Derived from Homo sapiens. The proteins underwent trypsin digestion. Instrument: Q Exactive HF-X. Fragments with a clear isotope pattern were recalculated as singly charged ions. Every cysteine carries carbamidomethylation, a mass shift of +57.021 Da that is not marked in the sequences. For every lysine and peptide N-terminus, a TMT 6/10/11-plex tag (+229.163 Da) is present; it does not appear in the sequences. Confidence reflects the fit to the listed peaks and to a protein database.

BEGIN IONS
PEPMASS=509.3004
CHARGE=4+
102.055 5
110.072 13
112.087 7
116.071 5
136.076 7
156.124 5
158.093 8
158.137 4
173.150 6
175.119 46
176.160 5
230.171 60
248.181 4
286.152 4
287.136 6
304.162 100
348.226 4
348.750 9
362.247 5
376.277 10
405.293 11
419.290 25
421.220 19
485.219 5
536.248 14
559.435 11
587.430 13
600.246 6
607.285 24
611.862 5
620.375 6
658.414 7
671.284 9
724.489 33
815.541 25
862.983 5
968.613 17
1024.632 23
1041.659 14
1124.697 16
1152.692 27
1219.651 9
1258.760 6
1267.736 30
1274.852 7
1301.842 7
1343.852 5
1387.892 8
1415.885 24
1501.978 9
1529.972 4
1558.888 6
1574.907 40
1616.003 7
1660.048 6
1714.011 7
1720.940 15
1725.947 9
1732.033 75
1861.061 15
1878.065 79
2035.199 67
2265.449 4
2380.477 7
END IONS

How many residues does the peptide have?
11 residues.

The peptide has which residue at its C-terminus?
R, that is, arginine.

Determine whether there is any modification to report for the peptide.
Nope.

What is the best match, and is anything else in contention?
KLDKENLSDER (confidence 0.99)

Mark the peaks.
{"175.119": "y1 +R", "304.162": "y2 +E", "1219.651": "y8", "587.430": "b1 +K", "815.541": "b3 +LD", "1301.842": "b5 +KE", "1415.885": "b6 +N", "1616.003": "b8 +LS", "158.093": "y1-NH3", "286.152": "y2-H2O", "287.136": "y2-NH3", "1714.011": "b9-NH3", "559.435": "a1", "1387.892": "a6", "102.055": "imm(E)", "112.087": "imm(R-NH3)", "230.171": "whole tag"}

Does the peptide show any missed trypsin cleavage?
Number missed: 2, directly after K1 and K4.

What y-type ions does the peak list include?
y1, y2 and y8.

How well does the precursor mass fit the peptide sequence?
Theoretical m/z = 509.3004, thus error = 0.0 ppm.